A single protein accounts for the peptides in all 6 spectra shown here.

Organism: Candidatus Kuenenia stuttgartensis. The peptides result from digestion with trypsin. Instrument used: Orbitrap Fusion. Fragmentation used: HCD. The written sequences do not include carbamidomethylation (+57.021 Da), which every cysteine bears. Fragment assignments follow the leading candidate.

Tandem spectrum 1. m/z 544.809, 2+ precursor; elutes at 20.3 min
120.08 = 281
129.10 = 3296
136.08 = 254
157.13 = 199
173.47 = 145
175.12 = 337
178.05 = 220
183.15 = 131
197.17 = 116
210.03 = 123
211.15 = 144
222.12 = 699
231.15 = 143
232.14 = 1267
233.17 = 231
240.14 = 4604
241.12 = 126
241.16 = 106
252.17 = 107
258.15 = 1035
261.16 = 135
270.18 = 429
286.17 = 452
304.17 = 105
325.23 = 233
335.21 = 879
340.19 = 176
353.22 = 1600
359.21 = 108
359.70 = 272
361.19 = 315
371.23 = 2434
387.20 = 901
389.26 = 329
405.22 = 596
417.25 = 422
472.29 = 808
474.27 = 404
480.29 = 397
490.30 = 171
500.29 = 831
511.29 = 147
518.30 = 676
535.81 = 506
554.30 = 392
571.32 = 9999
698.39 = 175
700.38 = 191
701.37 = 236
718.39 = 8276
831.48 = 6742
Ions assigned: 120.08 F immonium, 175.12 y1, 183.15 int(PI-CO), 211.15 int(PI), 232.14 y2, 233.17 int(IF-CO), 240.14 b2-H2O, 241.12 b2-NH3, 258.15 b2, 261.16 int(IF), 286.17 y5²⁺, 340.19 int(PIE), 353.22 b3-H2O, 359.70 y6²⁺, 361.19 y3, 371.23 b3, 389.26 int(KIF), 474.27 y4, 480.29 y8²⁺, 490.30 a4, 500.29 b4-H2O, 518.30 b4, 535.81 parent-H2O²⁺, 554.30 y5-NH3, 571.32 y5, 700.38 y6-H2O, 701.37 y6-NH3, 718.39 y6, 831.48 y7
Candidate sequences:
- EKIFPIEGR (very strong)

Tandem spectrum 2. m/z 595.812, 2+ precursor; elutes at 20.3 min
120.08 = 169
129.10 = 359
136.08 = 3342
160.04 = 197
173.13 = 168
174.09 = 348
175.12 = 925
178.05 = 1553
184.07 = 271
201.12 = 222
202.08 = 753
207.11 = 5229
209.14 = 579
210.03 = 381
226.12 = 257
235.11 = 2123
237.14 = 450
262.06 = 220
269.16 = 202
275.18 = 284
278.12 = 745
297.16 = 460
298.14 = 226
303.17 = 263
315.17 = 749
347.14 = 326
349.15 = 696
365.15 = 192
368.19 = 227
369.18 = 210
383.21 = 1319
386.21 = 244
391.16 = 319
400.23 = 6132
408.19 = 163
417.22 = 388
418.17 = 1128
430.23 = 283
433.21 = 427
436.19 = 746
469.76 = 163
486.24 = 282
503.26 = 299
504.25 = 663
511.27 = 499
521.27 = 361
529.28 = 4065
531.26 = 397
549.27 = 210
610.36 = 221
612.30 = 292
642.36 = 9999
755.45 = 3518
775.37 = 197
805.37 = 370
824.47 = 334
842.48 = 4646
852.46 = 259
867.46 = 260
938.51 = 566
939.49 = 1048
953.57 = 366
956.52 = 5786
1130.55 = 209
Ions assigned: 136.08 Y immonium, 173.13 int(SL-CO), 174.09 int(NS-CO), 175.12 y1, 184.07 int(NS-H2O), 201.12 int(SL), 202.08 int(NS), 207.11 a2, 226.12 int(PQ), 235.11 b2, 278.12 int(YN), 297.16 int(NSL-H2O), 315.17 int(NSL), 347.14 int(YNS-H2O), 349.15 b3, 365.15 int(YNS), 383.21 y3-NH3, 400.23 y3, 408.19 a4, 418.17 b4-H2O, 436.19 b4, 469.76 y8-H2O²⁺, 511.27 y4-H2O, 521.27 a5, 529.28 y4, 531.26 b5-H2O, 549.27 b5, 642.36 y5, 755.45 y6, 824.47 y7-H2O, 842.48 y7, 938.51 y8-H2O, 939.49 y8-NH3, 956.52 y8
Candidate sequences:
- AYNSLLEPQR (very strong)

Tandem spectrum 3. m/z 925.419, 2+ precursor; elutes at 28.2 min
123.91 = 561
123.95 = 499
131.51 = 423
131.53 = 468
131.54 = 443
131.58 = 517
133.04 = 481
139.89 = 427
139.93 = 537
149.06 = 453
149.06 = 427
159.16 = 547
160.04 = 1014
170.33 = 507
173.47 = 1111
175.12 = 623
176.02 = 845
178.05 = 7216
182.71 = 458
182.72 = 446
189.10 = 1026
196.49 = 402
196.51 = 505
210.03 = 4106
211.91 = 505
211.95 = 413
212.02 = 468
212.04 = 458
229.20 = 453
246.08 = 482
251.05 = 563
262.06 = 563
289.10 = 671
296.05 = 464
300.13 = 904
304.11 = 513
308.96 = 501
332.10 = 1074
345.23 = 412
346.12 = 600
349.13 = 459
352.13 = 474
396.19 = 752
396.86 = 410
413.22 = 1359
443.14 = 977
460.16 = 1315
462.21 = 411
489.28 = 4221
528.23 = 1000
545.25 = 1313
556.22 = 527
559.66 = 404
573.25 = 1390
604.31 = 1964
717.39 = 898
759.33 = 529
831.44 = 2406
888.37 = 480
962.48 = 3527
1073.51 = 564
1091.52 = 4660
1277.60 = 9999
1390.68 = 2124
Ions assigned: 133.04 C(cam) immonium, 175.12 y1, 289.10 int(CQ), 304.11 a4, 332.10 b4, 345.23 y3, 346.12 int(GCQ), 443.14 b5-NH3, 460.16 b5, 489.28 y5, 545.25 a6, 556.22 b6-NH3, 573.25 b6, 604.31 y6, 717.39 y7, 759.33 b7, 831.44 y8, 888.37 b8, 962.48 y9, 1073.51 y10-H2O, 1091.52 y10, 1277.60 y11, 1390.68 y12
Candidate sequences:
- GGGCQIWEMNIDGSGLR (very strong)

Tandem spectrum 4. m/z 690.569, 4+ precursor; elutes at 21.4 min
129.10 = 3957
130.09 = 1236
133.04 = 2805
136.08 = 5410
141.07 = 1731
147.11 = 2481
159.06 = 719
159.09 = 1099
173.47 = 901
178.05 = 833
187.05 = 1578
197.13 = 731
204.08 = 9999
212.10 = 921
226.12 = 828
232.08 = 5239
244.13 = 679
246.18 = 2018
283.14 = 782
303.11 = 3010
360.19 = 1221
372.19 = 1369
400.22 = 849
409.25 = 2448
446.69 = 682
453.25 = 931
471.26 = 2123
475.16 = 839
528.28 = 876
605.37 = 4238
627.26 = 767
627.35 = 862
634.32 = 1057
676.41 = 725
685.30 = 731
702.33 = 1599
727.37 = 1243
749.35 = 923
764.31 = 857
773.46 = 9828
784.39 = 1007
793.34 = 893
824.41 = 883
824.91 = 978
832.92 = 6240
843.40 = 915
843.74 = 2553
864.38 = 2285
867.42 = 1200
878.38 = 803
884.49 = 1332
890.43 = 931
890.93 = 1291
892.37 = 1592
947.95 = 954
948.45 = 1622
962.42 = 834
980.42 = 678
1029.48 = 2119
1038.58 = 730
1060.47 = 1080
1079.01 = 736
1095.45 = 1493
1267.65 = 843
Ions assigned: 129.10 y1-H2O, 130.09 y1-NH3, 133.04 a1, 136.08 Y immonium, 147.11 y1, 159.09 W immonium, 197.13 int(PV), 204.08 a2, 212.10 int(PN), 226.12 int(QP), 232.08 b2, 244.13 int(DK), 246.18 y2, 303.11 b3, 360.19 int(PVY), 372.19 int(AGDK), 400.22 int(GDKV), 409.25 y3, 475.16 b5, 528.28 int(PAPVY), 605.37 y5, 627.26 int(PNWND), 627.35 int(PAPVYV), 634.32 y11²⁺, 676.41 y6, 685.30 b7-NH3, 702.33 b7, 727.37 y12²⁺, 764.31 int(PNWNDH), 773.46 y7, 784.39 y13²⁺, 824.41 y14-NH3²⁺, 824.91 y14-NH3²⁺ 13C, 832.92 y14²⁺, 843.40 y22³⁺, 843.74 y22³⁺ 13C, 884.49 y8-NH3, 890.43 y15²⁺, 890.93 y15²⁺ 13C, 947.95 y16²⁺, 948.45 y16²⁺ 13C, 980.42 b9, 1029.48 y17²⁺, 1038.58 y9, 1079.01 y18²⁺, 1095.45 b10, 1267.65 y11
Candidate sequences:
- CAAGDKVYDDPNWNDHQPAPVYVK (very strong)

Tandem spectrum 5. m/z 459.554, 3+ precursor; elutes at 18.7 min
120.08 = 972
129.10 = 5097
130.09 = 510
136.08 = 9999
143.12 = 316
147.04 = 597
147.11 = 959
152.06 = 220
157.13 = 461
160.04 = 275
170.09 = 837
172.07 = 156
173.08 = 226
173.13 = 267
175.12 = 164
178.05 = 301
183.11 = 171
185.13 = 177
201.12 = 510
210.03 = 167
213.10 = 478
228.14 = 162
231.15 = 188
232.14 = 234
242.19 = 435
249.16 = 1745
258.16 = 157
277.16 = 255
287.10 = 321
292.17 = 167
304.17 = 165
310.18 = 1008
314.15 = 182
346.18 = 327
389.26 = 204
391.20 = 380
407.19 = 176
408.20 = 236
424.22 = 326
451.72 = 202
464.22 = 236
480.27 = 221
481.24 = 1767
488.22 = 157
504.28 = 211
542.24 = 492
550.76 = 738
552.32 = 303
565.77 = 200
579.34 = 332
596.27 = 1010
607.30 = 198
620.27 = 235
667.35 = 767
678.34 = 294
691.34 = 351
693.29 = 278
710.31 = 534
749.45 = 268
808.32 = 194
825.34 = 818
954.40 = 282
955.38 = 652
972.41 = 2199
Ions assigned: 120.08 F immonium, 129.10 y1-H2O, 130.09 y1-NH3, 136.08 Y immonium, 147.11 y1, 172.07 int(GN), 242.19 int(LK), 249.16 a2, 277.16 b2, 287.10 int(NDG), 292.17 y2-H2O, 310.18 y2, 389.26 int(LKF), 391.20 b6²⁺, 407.19 y3-NH3, 424.22 y3, 464.22 y4-NH3, 481.24 y4, 504.28 int(LKFD), 542.24 y9-NH3²⁺, 550.76 y9²⁺, 552.32 b4, 596.27 y5, 607.30 y10²⁺, 667.35 b5, 693.29 y6-NH3, 710.31 y6, 808.32 y7-NH3, 825.34 y7, 954.40 y8-H2O, 955.38 y8-NH3, 972.41 y8
Candidate sequences:
- YLKFDNDGNYK (very strong)

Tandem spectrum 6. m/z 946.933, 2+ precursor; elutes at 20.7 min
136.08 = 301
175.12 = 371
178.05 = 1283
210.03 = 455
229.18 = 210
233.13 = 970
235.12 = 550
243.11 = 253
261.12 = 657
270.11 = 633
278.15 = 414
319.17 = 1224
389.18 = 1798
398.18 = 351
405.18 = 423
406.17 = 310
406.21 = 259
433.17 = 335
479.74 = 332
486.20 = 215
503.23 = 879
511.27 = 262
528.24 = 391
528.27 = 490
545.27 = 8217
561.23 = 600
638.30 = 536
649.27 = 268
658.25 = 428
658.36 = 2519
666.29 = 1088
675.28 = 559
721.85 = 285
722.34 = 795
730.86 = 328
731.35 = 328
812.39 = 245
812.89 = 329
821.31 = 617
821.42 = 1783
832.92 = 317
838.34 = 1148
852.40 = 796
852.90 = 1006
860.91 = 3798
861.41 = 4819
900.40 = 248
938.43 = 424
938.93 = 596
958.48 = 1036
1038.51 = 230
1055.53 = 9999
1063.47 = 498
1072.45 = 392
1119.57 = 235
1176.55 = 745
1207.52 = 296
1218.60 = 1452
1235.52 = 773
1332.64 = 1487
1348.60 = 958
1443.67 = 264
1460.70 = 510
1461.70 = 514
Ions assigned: 136.08 Y immonium, 175.12 y1, 233.13 int(PY-CO), 235.12 int(PH), 243.11 int(QN), 261.12 int(PY), 270.11 b3, 319.17 y3, 389.18 int(PYQ), 398.18 int(YPH), 405.18 a4, 406.17 int(YQN), 433.17 b4, 479.74 y8²⁺, 503.23 int(PYQN), 511.27 int(PHYI), 528.24 y5-NH3, 528.27 y9²⁺, 545.27 y5, 561.23 b5, 658.25 b6-NH3, 658.36 y6, 666.29 b11-NH3²⁺, 675.28 b6, 721.85 y12-H2O²⁺, 722.34 y12-NH3²⁺, 730.86 y12²⁺, 731.35 y12²⁺ 13C, 812.39 y13²⁺, 812.89 y13²⁺ 13C, 821.31 b7-NH3, 821.42 y7, 838.34 b7, 852.40 y14-NH3²⁺, 852.90 y14-NH3²⁺ 13C, 860.91 y14²⁺, 861.41 y14²⁺ 13C, 938.43 parent-NH3²⁺, 938.93 parent-NH3²⁺ 13C, 958.48 y8, 1038.51 y9-NH3, 1055.53 y9, 1072.45 b9, 1207.52 a10, 1218.60 y10, 1235.52 b10, 1332.64 y11, 1348.60 b11, 1443.67 y12-NH3, 1460.70 y12, 1461.70 y12 13C
Candidate sequences:
- GDPYQNYPHYIPEGSR (very strong)

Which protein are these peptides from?
Hydrazine synthase subunit alpha (kuste2861, Q1Q0T2, Kuenenia stuttgartiensis).

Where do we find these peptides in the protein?
GDPYQNYPHYIPEGSR (70-85), GGGCQIWEMNIDGSGLR (127-143), CAAGDKVYDDPNWNDHQPAPVYVK (395-418), YLKFDNDGNYK (623-633), AYNSLLEPQR (715-724), EKIFPIEGR (761-769).

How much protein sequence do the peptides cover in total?
Coverage 11% (87/809 residues).